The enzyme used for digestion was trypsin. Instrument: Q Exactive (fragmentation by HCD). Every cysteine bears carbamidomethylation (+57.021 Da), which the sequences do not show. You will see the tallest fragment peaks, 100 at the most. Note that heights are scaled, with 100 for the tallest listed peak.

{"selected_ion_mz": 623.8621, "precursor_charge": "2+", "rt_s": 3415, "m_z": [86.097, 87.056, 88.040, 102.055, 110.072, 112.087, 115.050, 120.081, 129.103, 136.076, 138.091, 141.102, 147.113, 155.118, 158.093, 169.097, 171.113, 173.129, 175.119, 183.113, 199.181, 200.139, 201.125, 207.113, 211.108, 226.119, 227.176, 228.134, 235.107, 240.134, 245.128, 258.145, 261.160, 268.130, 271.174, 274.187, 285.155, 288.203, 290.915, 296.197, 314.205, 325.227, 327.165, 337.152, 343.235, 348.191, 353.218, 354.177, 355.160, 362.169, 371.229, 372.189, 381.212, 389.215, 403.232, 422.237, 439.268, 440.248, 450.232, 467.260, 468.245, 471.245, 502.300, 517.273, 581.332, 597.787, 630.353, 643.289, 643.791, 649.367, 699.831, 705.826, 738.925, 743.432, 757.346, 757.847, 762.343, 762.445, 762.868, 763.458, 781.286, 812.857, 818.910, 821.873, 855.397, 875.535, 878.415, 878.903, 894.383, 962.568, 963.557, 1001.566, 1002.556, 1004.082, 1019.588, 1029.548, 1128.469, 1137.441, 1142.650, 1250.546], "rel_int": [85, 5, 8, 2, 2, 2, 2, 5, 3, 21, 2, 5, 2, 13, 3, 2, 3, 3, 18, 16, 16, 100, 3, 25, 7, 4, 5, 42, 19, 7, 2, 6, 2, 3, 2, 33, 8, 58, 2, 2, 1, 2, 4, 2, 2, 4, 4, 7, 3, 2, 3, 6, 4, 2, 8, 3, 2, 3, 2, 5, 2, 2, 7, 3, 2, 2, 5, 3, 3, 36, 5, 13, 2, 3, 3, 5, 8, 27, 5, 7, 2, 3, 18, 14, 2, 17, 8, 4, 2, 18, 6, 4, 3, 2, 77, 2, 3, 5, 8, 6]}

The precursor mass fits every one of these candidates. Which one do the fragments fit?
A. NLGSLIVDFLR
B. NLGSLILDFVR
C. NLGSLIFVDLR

Chosen: C (NLGSLIFVDLR). b and y ions matched: 10 for A, 10 for B and 12 for C.

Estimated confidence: 99%
Peak annotations:
175.119 y1
288.203 y2
403.232 y3
502.300 y4
649.367 y5
762.445 y6
875.535 y7
962.568 y8
1019.588 y9
228.134 b2
285.155 b3
372.189 b4
158.093 y1-NH3
271.174 y2-NH3
1002.556 y9-NH3
211.108 b2-NH3
268.130 b3-NH3
354.177 b4-H2O
355.160 b4-NH3
467.260 b5-H2O
468.245 b5-NH3
581.332 b6-NH3
87.056 a1
200.139 a2
171.113 internal-LG
173.129 internal-SL-CO
183.113 internal-SL-H2O
199.181 internal-LI-CO
201.125 internal-SL
227.176 internal-LI
240.134 internal-LGS-H2O
258.145 internal-LGS
261.160 internal-IF
296.197 internal-SLI-H2O
314.205 internal-SLI
362.169 internal-FVD
371.229 internal-LGSL
86.097 imm L/I
88.040 imm D
112.087 imm R-NH3
120.081 imm F